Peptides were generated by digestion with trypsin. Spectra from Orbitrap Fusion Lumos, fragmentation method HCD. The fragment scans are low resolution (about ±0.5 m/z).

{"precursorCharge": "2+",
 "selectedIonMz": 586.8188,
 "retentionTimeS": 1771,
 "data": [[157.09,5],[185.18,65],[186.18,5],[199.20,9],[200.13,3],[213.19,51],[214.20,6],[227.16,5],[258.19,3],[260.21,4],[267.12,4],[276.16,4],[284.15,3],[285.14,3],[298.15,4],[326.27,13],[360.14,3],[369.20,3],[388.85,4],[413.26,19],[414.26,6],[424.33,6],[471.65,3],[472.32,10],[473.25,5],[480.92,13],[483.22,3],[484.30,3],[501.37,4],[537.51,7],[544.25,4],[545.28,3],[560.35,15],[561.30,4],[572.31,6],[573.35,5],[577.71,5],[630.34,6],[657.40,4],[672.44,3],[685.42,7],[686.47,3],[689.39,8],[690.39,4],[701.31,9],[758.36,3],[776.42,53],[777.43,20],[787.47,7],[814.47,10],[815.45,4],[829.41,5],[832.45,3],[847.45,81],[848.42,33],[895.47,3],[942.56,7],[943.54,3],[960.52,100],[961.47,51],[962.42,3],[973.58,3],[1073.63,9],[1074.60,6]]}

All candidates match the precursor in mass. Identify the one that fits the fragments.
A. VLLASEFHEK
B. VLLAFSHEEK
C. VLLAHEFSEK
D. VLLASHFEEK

Best fit: A

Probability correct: 0.99
Peak labels: 185.18 [a2]; 213.19 [b2]; 258.19 [y2-H2O]; 276.16 [y2]; 326.27 [b3]; 388.85 [y6^2]; 413.26 [y3]; 414.26 [y3 isotope]; 424.33 [y7^2]; 480.92 [y8^2]; 484.30 [b5]; 560.35 [y4]; 561.30 [y4 isotope]; 672.44 [y5-NH3]; 689.39 [y5]; 690.39 [y5 isotope]; 758.36 [y6-H2O]; 776.42 [y6]; 777.43 [y6 isotope]; 829.41 [y7-H2O]; 847.45 [y7]; 848.42 [y7 isotope]; 942.56 [y8-H2O]; 960.52 [y8]; 961.47 [y8 isotope]; 1073.63 [y9]; 1074.60 [y9 isotope]